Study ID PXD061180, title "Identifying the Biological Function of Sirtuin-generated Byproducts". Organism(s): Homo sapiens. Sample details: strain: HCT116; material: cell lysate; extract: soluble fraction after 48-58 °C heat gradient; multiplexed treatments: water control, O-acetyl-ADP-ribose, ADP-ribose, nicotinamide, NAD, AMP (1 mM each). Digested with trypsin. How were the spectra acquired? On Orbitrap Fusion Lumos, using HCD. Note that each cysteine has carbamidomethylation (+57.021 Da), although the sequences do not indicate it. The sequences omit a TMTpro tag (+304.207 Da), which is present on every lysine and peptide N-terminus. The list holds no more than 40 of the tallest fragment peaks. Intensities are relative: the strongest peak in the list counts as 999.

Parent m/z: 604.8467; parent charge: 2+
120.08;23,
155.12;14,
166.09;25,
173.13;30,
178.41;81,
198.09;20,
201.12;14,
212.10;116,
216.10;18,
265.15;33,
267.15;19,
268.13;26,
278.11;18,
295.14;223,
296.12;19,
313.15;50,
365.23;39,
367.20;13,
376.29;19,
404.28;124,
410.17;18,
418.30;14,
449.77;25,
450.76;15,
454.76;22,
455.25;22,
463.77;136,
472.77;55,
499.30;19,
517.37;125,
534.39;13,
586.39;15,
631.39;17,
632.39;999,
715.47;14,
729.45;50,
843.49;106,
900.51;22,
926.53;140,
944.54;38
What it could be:
  VLDPNTVF (prob. 99%)
Mods: only the fixed ones
Chemical formula: C50[13C]7H90N10[15N]2O16
Monoisotopic mass: 1207.6773 Da
Share of listed intensity explained: 77%
Cleavages seen: 7 of 7
Protein: Alpha-1-antiproteinase (SERPINA1, P34955)
Organism: Bos taurus
Neutral mass: 1207.679 Da
Peptide ends: one end was not made by the enzyme
Interpreted peaks:
imm F 120.08
y1 166.09
int. TV-CO 173.13
int. NT-H2O 198.09
int. TV 201.12
int. PN 212.10
int. NT 216.10
y2 265.15
int. PNT-H2O 295.14
int. PNT 313.15
a1 376.29
b1 404.28
b2 517.37
b3 632.39
b4 729.45
b5 843.49
b6-H2O 926.53
b6 944.54